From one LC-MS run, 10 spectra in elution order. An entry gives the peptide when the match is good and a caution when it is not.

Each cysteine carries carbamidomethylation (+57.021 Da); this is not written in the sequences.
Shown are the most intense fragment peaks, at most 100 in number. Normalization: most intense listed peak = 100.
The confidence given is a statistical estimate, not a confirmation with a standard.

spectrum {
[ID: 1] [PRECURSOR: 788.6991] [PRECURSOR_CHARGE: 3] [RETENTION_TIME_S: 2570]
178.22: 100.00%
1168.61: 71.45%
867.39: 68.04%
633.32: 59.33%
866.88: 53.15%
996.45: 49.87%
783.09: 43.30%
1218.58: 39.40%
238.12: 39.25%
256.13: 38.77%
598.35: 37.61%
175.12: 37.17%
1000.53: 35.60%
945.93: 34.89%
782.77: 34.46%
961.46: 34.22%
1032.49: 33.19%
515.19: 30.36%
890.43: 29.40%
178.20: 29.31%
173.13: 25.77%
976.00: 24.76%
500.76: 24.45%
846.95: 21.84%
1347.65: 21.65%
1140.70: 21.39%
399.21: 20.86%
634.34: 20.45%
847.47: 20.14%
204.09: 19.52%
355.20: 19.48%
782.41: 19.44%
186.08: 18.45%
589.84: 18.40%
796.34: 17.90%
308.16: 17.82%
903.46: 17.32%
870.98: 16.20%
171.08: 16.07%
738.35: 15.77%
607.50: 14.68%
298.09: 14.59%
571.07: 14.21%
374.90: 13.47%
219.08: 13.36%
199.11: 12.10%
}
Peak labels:
m/z 175.12: y1 +R
m/z 399.21: y3 +SH
m/z 633.32: y5 +PH
m/z 890.43: y7 +QE
m/z 961.46: y8 +A
m/z 1032.49: y9 +A
m/z 1218.58: y10 +W
m/z 738.35: y12(2+) +QE
m/z 866.88: y14(2+) +PC
m/z 945.93: y16(2+) +GT
m/z 996.45: y17(2+) +T
m/z 308.16: y5-18(2+)
m/z 256.13: b3-18
m/z 355.20: b4-18
m/z 515.19: internal PCQE
m/z 867.39: y14(2+) isotope
First choice: ATTVTGTPCQEWAAQEPHSHR [confident]
Calculated mass: 2363.0713 Da | Intensity explained: 42%

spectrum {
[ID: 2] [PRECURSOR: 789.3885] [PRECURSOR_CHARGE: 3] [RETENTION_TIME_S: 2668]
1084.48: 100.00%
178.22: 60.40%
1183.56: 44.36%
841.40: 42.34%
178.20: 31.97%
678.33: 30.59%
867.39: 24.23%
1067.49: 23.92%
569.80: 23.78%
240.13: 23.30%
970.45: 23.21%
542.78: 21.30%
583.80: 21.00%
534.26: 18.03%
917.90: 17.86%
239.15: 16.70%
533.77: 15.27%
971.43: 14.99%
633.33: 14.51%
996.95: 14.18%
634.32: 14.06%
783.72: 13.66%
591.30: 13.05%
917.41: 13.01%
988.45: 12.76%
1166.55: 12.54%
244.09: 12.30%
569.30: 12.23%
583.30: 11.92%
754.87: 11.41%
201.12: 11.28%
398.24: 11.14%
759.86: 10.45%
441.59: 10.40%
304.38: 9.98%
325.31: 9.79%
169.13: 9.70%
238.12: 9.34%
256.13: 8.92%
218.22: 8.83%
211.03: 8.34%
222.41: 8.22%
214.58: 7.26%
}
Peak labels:
m/z 591.30: y5
m/z 678.33: y6 +S
m/z 841.40: y7 +Y
m/z 970.45: y8 +E
m/z 1084.48: y9 +N
m/z 1183.56: y10 +V
m/z 542.78: b9(2+)
m/z 239.15: b2-18
m/z 240.13: b2-17
m/z 533.77: b9-18(2+)
m/z 534.26: b9-17(2+)
m/z 583.30: b10-18(2+)
m/z 583.80: b10-17(2+)
m/z 633.33: b11-17(2+)
m/z 754.87: b13-17(2+)
m/z 783.72: precursor-17(3+)
m/z 244.09: internal NE
First choice: QKQVKDNENVVNEYSSDLEK [probable]
Calculated mass: 2365.1397 Da | Intensity explained: 52%

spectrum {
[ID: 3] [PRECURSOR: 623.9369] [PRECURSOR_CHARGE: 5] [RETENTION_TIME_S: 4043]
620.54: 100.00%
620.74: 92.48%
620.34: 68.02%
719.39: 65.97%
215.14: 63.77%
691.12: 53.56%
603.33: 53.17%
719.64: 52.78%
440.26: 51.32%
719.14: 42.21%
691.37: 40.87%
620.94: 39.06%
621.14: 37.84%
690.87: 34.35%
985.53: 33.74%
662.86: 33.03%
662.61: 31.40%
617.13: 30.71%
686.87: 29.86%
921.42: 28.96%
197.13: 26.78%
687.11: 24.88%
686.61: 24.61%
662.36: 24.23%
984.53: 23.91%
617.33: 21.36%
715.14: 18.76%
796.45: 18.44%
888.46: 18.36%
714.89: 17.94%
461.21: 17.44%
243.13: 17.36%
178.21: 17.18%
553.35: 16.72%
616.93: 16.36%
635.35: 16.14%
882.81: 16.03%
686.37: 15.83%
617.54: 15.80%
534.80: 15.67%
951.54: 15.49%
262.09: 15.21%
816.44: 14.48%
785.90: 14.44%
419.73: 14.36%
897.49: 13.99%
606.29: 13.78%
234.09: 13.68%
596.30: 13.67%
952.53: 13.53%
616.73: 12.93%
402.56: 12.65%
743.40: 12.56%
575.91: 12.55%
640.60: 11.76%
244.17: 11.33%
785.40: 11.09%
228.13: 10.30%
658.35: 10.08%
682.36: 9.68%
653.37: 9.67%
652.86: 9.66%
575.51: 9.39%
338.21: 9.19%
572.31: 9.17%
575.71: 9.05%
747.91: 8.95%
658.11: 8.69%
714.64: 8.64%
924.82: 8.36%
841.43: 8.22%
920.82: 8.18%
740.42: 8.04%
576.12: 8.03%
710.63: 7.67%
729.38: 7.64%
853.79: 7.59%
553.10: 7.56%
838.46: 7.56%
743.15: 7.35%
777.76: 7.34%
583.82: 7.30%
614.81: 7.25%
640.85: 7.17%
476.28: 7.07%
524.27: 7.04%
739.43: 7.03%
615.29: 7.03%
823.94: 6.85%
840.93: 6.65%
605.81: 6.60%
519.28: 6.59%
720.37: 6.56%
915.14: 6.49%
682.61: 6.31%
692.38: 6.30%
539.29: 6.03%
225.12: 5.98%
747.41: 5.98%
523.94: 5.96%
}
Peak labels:
m/z 244.17: y2 +PK
m/z 534.80: y8(2+)
m/z 603.33: y9(2+) +H
m/z 402.56: y9(3+)
m/z 652.86: y10(2+) +V
m/z 823.94: y13(2+) +DNL
m/z 888.46: y14(2+) +E
m/z 635.35: y15(3+) +K
m/z 777.76: y19(3+)
m/z 853.79: y21(3+) +LD
m/z 882.81: y22(3+) +S
m/z 920.82: y23(3+) +N
m/z 575.51: y24(5+) +L
m/z 243.13: b2 +EI
m/z 785.40: b7
m/z 225.12: b2-18
m/z 338.21: b3-18
m/z 539.29: b5-18
m/z 662.36: b12-17(2+)
m/z 840.93: b15-18(2+)
m/z 215.14: a2
m/z 620.34: precursor-18(5+)
m/z 620.54: precursor-17(5+)
m/z 575.71: y24(5+) isotope
m/z 575.91: y24(5+) 2nd isotope
m/z 576.12: y24(5+) 3rd isotope
m/z 620.74: precursor-17(5+) isotope
m/z 620.94: precursor-17(5+) 2nd isotope
m/z 621.14: precursor-17(5+) 3rd isotope
m/z 653.37: y10(2+) isotope
m/z 662.86: b12-17(2+) isotope
m/z 841.43: b15-18(2+) isotope
First choice: EILNSLDKEAVKEDNLVHWERPQKPK [probable]
Calculated mass: 3114.6462 Da | Intensity explained: 39%
Another precursor seems to contribute: CTSTGWIPAPR, 2+, precursor 623.31. Ions: b2 262.09, y4 440.26, y5 553.35, y6 739.43, y7 796.45, y8 897.49, y9 984.53

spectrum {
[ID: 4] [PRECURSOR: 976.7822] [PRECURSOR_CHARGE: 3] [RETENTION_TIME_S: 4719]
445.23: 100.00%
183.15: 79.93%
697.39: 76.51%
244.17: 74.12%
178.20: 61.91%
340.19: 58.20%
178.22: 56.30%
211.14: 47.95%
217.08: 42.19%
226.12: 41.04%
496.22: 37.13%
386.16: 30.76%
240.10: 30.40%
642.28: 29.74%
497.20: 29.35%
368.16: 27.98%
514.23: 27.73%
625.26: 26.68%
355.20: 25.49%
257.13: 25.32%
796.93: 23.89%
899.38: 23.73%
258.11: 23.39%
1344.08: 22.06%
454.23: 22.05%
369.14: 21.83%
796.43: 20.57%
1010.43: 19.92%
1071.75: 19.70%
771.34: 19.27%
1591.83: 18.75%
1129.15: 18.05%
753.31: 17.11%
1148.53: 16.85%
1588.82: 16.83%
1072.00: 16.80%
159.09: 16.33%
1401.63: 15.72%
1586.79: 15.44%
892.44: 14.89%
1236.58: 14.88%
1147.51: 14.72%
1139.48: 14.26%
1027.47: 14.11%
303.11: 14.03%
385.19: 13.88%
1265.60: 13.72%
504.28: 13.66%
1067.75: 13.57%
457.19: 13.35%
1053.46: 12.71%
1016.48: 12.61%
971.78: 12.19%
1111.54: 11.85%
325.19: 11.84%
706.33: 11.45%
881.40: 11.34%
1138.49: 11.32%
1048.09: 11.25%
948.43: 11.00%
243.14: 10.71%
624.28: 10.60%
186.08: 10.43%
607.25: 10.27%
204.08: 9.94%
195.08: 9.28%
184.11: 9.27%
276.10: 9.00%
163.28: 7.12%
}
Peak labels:
m/z 445.23: y4
m/z 258.11: b2 +EQ
m/z 386.16: b3 +Q
m/z 514.23: b4 +Q
m/z 642.28: b5 +Q
m/z 771.34: b6 +E
m/z 899.38: b7 +Q
m/z 217.08: y2-18
m/z 240.10: b2-18
m/z 368.16: b3-18
m/z 369.14: b3-17
m/z 496.22: b4-18
m/z 497.20: b4-17
m/z 624.28: b5-18
m/z 625.26: b5-17
m/z 753.31: b6-18
m/z 1010.43: b8-17
m/z 1138.49: b9-17
m/z 340.19: internal PLE
m/z 385.19: internal QQQ
m/z 1139.48: b9-17 isotope
First choice: EQQQQEQQQEQQQEQVQM(ox)LAPLES [probable]
Calculated mass: 2927.3203 Da | Intensity explained: 37%

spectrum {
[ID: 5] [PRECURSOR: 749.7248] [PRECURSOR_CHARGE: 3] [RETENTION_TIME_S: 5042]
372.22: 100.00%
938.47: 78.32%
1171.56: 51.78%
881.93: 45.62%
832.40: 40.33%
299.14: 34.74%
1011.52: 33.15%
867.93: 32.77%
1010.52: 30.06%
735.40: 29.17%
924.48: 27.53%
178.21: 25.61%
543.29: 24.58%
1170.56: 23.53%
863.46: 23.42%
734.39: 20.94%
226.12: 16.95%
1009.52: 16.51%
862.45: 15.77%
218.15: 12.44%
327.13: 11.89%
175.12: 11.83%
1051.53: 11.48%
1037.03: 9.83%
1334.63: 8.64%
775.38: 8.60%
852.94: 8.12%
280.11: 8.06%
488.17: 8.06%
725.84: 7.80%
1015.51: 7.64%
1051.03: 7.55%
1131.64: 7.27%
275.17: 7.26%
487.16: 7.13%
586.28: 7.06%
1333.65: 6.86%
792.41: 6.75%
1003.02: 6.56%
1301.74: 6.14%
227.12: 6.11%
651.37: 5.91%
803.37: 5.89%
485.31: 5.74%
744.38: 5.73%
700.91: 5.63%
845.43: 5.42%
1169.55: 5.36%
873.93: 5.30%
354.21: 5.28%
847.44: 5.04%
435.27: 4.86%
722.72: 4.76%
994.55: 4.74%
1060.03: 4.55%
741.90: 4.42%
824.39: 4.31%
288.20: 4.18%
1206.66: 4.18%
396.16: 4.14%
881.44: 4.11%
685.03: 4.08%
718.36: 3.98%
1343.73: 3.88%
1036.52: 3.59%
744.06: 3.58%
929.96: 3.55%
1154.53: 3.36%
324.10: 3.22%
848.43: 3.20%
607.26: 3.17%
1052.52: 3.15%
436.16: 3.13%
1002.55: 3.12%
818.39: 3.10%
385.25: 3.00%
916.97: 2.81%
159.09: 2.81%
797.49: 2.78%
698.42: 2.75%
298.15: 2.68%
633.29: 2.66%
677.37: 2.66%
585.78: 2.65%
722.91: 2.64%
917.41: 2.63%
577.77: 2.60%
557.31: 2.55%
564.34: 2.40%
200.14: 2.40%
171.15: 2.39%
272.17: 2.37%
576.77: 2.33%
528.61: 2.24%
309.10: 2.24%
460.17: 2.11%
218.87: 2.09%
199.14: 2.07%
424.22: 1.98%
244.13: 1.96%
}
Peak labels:
m/z 218.15: y2 +AK
m/z 275.17: y3 +G
m/z 372.22: y4 +P
m/z 485.31: y5 +L
m/z 698.42: y7 +NV
m/z 797.49: y8 +V
m/z 722.91: y13(2+)
m/z 852.94: y15(2+) +ME
m/z 543.29: b5
m/z 803.37: b7 +ME
m/z 917.41: b8 +N
m/z 725.84: b12(2+)
m/z 775.38: b13(2+) +V
m/z 832.40: b14(2+) +N
m/z 881.93: b15(2+) +V
m/z 938.47: b16(2+) +L
m/z 1015.51: b18(2+) +PG
m/z 1051.03: b19(2+) +A
m/z 200.14: y2-18
m/z 354.21: y4-18
m/z 227.12: b2-17
m/z 298.15: b3-17
m/z 929.96: b16-17(2+)
m/z 744.06: precursor-17(3+)
m/z 226.12: internal PGA
m/z 1051.53: b19(2+) isotope
First choice: SRALDMENFRTEVNVLPGAK [confident]
Calculated mass: 2246.1478 Da | Intensity explained: 40%

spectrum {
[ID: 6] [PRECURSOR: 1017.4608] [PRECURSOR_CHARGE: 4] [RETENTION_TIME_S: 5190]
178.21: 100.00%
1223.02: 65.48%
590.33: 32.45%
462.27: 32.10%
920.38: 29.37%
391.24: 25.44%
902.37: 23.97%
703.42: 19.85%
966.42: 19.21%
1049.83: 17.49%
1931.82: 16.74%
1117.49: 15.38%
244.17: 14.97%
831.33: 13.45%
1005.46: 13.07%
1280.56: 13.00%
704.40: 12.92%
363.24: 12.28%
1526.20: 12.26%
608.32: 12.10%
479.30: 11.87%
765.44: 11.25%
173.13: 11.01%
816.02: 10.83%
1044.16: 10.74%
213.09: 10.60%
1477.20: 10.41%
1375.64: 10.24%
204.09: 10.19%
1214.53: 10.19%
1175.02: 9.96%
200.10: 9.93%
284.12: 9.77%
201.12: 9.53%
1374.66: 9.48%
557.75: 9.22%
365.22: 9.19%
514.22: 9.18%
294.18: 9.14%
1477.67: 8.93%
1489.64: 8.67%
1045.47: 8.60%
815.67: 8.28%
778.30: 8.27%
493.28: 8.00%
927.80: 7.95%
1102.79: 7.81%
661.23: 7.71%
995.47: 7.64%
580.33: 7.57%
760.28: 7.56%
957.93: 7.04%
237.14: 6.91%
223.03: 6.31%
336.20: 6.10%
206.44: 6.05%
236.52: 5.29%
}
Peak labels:
m/z 580.33: y5
m/z 765.44: y7 +GK
m/z 1374.66: y12
m/z 1489.64: y13 +D
m/z 1931.82: y17
m/z 966.42: y17(2+)
m/z 1223.02: y22(2+)
m/z 1477.20: y27(2+)
m/z 1049.83: y29(3+) +PP
m/z 778.30: b8
m/z 920.38: b10 +AA
m/z 957.93: y17-17(2+)
m/z 1214.53: y22-17(2+)
m/z 661.23: b7-18
m/z 760.28: b8-18
m/z 831.33: b9-18
m/z 902.37: b10-18
m/z 284.12: internal PDA
m/z 294.18: internal PPV
m/z 365.22: internal PPVA
m/z 391.24: internal PPPV
m/z 462.27: internal PPPVA
m/z 493.28: internal PPVAQ
m/z 514.22: internal PDAET
m/z 590.33: internal PPPVAQ
First choice: CSGTEGSVAAPPPVAQLPDAETPSEEDCMFGNGKGYRGK [possible]

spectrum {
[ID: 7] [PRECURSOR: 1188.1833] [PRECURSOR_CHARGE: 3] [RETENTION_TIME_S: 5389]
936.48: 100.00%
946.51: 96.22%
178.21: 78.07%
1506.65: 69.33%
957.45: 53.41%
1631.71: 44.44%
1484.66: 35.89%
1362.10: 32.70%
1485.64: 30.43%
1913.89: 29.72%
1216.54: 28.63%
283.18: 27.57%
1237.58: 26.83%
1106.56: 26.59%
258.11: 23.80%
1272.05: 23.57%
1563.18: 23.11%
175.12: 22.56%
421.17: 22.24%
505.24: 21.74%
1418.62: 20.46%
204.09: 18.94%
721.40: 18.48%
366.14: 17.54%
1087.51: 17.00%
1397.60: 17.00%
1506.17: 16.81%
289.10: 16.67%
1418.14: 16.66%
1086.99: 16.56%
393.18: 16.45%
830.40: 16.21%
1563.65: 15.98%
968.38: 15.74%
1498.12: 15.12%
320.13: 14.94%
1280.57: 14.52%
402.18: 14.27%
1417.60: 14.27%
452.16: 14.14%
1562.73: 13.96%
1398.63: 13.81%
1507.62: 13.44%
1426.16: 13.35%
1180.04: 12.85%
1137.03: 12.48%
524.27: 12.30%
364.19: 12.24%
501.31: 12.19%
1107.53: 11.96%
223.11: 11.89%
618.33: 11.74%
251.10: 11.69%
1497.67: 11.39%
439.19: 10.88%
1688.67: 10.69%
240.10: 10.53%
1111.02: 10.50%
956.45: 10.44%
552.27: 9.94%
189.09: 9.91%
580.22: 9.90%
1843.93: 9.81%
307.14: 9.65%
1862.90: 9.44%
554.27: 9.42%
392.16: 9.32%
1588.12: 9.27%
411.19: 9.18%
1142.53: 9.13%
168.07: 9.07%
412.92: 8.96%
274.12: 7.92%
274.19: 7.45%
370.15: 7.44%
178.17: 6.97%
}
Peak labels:
m/z 175.12: y1 +R
m/z 274.19: y2 +V
m/z 501.31: y4 +QV
m/z 721.40: y6 +GY
m/z 946.51: y8 +PQ
m/z 1106.56: y9 +C
m/z 1237.58: y10 +M
m/z 1397.60: y11 +C
m/z 1484.66: y12 +S
m/z 1631.71: y13 +F
m/z 1086.99: y18(2+)
m/z 1216.54: y20(2+) +CV
m/z 1280.57: y21(2+) +Q
m/z 1362.10: y22(2+) +Y
m/z 1506.17: y24(2+) +CQ
m/z 189.09: b2 +TS
m/z 439.19: b4 +SY
m/z 552.27: b5 +L
m/z 956.45: y16-18(2+)
m/z 1272.05: y21-17(2+)
m/z 1417.60: y23-17(2+)
m/z 258.11: b3-18
m/z 421.17: b4-18
m/z 524.27: a5
m/z 364.19: internal SYL
m/z 402.18: internal LCQ
m/z 452.16: internal CQY
m/z 580.22: internal CQYQ
First choice: TSSYLCQYQCVNEP(ox)GKFSCMCPQGYQVVR [confident]
Calculated mass: 3561.5244 Da | Intensity explained: 40%

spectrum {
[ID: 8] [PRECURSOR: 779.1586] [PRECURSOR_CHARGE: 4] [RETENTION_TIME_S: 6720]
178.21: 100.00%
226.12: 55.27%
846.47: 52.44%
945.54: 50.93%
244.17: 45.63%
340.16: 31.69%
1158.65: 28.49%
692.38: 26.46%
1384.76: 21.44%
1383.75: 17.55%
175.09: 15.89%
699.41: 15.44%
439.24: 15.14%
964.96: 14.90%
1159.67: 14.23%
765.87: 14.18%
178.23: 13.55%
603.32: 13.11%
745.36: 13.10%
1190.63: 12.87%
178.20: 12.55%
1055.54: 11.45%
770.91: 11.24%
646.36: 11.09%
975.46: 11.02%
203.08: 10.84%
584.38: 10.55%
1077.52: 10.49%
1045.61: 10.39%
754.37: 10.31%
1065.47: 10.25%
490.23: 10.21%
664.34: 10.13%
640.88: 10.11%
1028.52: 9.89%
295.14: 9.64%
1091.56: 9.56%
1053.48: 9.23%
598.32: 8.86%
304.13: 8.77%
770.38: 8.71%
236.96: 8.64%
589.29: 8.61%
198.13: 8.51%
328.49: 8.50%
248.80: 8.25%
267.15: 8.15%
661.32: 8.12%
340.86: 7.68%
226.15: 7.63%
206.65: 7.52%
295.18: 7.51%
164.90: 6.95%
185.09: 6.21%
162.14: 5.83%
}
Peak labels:
m/z 244.17: y2 +PK
m/z 584.38: y5 +VQI
m/z 699.41: y6 +D
m/z 846.47: y7 +F
m/z 945.54: y8 +V
m/z 1158.65: y10 +NV
m/z 1383.75: y12 +PQ
m/z 692.38: y12(2+)
m/z 203.08: b2 +MA
m/z 304.13: b3 +T
m/z 1091.56: b10
m/z 1190.63: b11 +V
m/z 226.15: y2-18
m/z 975.46: b9-17
m/z 175.09: a2
m/z 340.16: internal PQN
m/z 490.23: internal FDVQ
m/z 664.34: internal PQPQNV
m/z 1384.76: y12 isotope
First choice: MATTMIQSKVVNNSPQPQNVVFDVQIPK [probable]
Calculated mass: 3112.6049 Da | Intensity explained: 44%

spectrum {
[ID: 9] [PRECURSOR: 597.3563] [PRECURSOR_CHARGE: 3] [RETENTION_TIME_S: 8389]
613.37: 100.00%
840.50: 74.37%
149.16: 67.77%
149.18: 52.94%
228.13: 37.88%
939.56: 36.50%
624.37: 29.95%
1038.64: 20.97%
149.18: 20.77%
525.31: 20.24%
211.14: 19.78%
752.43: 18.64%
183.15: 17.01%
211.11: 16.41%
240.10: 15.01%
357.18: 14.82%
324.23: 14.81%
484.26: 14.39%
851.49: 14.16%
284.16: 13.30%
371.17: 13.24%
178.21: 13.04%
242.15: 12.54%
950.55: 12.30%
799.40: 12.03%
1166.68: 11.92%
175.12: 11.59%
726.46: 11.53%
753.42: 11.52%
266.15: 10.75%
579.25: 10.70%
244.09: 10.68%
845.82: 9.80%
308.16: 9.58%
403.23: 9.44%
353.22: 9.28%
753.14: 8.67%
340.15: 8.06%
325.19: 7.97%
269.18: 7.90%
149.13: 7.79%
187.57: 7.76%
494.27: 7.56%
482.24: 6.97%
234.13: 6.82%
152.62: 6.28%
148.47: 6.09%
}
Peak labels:
m/z 175.12: y1 +R
m/z 403.23: y3 +VE
m/z 613.37: y5 +PI
m/z 726.46: y6 +L
m/z 840.50: y7 +N
m/z 939.56: y8 +V
m/z 1038.64: y9 +V
m/z 1166.68: y10 +Q
m/z 228.13: b2 +VQ
m/z 325.19: b3 +P
m/z 624.37: b6 +SVL
m/z 752.43: b7 +Q
m/z 851.49: b8 +V
m/z 950.55: b9 +V
m/z 211.11: b2-17
m/z 308.16: b3-17
m/z 494.27: b5-17
m/z 183.15: internal LP-28
m/z 211.14: internal LP
m/z 242.15: internal LQ
m/z 266.15: internal PSV-18
m/z 284.16: internal PSV
m/z 324.23: internal LPI
m/z 525.31: internal PSVLQ
First choice: VQPSVLQVVNLPIVER [possible] or VQPSVLQVVNLPLVER [possible]
Mass alone cannot separate the I and L versions.

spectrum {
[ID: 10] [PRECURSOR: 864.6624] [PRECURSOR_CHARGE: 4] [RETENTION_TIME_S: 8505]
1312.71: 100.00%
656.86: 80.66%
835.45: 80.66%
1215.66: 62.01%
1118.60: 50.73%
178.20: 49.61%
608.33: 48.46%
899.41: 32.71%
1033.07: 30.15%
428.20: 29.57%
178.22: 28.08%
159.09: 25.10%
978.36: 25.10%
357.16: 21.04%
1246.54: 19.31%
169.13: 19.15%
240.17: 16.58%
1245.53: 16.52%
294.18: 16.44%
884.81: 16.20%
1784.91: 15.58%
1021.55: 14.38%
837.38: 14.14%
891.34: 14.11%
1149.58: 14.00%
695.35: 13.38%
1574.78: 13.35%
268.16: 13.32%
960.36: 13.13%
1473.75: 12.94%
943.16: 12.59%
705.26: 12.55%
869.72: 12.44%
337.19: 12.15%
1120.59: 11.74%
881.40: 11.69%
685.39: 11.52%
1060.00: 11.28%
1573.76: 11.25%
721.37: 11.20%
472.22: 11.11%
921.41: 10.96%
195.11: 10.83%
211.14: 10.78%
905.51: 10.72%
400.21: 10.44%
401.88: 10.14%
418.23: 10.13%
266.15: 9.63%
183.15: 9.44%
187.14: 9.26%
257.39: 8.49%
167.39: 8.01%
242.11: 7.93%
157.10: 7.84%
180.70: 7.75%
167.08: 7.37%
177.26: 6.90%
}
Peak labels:
m/z 835.45: y7
m/z 418.23: y7(2+)
m/z 1021.55: y9 +SV
m/z 1118.60: y10 +P
m/z 1215.66: y11 +P
m/z 608.33: y11(2+)
m/z 1312.71: y12 +P
m/z 656.86: y12(2+)
m/z 1573.76: y14 +TC
m/z 705.26: b6
m/z 891.34: b7 +W
m/z 978.36: b8 +S
m/z 1245.53: b11 +PGI
m/z 721.37: y6-17
m/z 960.36: b8-18
m/z 183.15: internal IP-28
m/z 195.11: internal PP
m/z 211.14: internal IP
m/z 242.11: internal SPG
m/z 268.16: internal PGI
m/z 357.16: internal PVC
m/z 428.20: internal WSPG
m/z 472.22: internal PITC
m/z 159.09: Imm-W
m/z 1246.54: b11 isotope
First choice: CTEEGQWSPGIPVCAPITCPPPSVPMFATLR [probable]
Calculated mass: 3454.6182 Da | Intensity explained: 59%

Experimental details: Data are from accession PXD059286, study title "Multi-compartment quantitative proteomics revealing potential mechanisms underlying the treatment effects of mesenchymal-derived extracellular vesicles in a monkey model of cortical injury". Source species: Macaca mulatta. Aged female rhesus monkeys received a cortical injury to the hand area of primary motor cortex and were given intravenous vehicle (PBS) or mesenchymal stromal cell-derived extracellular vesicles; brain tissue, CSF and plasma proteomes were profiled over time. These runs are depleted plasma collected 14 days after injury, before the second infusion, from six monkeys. Conditions of this sample: material: depleted plasma; health: cortical injury of primary motor cortex; time: 14 days after injury (before second infusion). Protein cleavage by trypsin. Acquired on Orbitrap Fusion Lumos with HCD.